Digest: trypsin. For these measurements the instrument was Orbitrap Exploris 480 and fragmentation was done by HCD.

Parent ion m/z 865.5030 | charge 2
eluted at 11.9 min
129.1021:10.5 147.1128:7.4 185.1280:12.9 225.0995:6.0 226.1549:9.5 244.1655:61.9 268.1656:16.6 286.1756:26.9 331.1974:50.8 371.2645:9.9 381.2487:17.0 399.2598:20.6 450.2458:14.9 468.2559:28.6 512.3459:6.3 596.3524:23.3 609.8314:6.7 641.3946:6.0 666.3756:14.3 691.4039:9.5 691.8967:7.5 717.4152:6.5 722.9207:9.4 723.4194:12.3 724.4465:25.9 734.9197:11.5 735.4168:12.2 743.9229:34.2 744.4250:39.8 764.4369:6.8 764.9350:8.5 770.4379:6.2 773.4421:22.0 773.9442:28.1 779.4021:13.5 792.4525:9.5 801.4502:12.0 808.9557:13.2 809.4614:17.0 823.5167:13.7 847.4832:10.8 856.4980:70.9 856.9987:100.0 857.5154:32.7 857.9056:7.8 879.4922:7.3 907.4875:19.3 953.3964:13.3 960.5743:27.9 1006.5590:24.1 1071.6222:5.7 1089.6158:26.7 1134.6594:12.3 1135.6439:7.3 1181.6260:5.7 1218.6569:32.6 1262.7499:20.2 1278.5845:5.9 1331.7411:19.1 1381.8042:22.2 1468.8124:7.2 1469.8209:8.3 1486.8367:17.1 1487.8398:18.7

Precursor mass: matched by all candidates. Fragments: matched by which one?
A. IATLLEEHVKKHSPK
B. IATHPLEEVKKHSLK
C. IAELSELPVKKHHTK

Option A.

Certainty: 99%
Interpreted peaks:
* 147.1128 = y1
* 244.1655 = y2
* 331.1974 = y3
* 468.2559 = y4
* 596.3524 = y5
* 724.4465 = y6
* 823.5167 = y7
* 960.5743 = y8
* 1089.6158 = y9
* 1218.6569 = y10
* 609.8314 = y10++
* 1331.7411 = y11
* 666.3756 = y11++
* 722.9207 = y12++
* 773.4421 = y13++
* 808.9557 = y14++
* 185.1280 = b2
* 286.1756 = b3
* 399.2598 = b4
* 512.3459 = b5
* 770.4379 = b7
* 907.4875 = b8
* 1006.5590 = b9
* 1134.6594 = b10
* 1262.7499 = b11
* 1486.8367 = b13
* 743.9229 = b13++
* 792.4525 = b14++
* 129.1021 = y1-H2O
* 226.1549 = y2-H2O
* 450.2458 = y4-H2O
* 764.4369 = y13-H2O++
* 764.9350 = y13-NH3++
* 268.1656 = b3-H2O
* 381.2487 = b4-H2O
* 1381.8042 = b12-H2O
* 691.4039 = b12-H2O++
* 691.8967 = b12-NH3++
* 1468.8124 = b13-H2O
* 1469.8209 = b13-NH3
* 734.9197 = b13-H2O++
* 735.4168 = b13-NH3++
* 371.2645 = a4
* 879.4922 = a8
* 856.4980 = p-H2O++
* 225.0995 = int. HS
* 723.4194 = y12++ M+1
* 744.4250 = b13++ M+1
* 773.9442 = y13++ M+1
* 809.4614 = y14++ M+1
* 856.9987 = p-H2O++ M+1
* 1487.8398 = b13 M+1